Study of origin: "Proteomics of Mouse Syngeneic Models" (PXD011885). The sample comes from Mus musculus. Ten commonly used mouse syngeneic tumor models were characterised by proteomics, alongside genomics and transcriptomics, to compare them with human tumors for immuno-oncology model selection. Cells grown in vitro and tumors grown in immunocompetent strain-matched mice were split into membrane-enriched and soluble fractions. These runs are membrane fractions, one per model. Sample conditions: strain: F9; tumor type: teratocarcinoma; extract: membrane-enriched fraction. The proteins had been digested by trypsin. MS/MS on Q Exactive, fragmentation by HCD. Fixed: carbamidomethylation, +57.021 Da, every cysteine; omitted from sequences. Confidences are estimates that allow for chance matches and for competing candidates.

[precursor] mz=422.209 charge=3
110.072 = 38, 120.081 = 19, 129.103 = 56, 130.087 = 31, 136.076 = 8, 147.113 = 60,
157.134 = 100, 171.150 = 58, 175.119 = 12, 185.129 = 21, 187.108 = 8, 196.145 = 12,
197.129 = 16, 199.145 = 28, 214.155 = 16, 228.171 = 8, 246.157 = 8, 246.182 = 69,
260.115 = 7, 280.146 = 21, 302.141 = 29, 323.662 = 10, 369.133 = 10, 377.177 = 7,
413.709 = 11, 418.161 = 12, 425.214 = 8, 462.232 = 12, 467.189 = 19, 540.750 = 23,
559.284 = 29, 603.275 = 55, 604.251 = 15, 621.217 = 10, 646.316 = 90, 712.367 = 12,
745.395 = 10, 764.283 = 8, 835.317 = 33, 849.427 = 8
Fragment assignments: imm(H) = 110.072, y1-H2O+ = 129.103, y1-NH3+ = 130.087, y1+ = 147.113, a2+ = 157.134, b2+ = 185.129, a3+ = 228.171, y2+ = 246.182, internal ACH = 369.133, y7++ = 425.214, internal HDVD = 467.189, y9++ = 540.750, y6+ = 712.367, y7+ = 849.427
Top hit: ALACHHDVDVK
Conf.: 99%
Monoisotopic mass: 1263.6030 Da
Matched intensity: 46%
Bonds covered: 5 of 10
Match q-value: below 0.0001
Source protein: Armadillo repeat-containing protein 10 (Armc10, Q9D0L7)
Protein positions: 286-296
Residues whose order the peaks leave open: A1-L2, A3-C4, H6-D9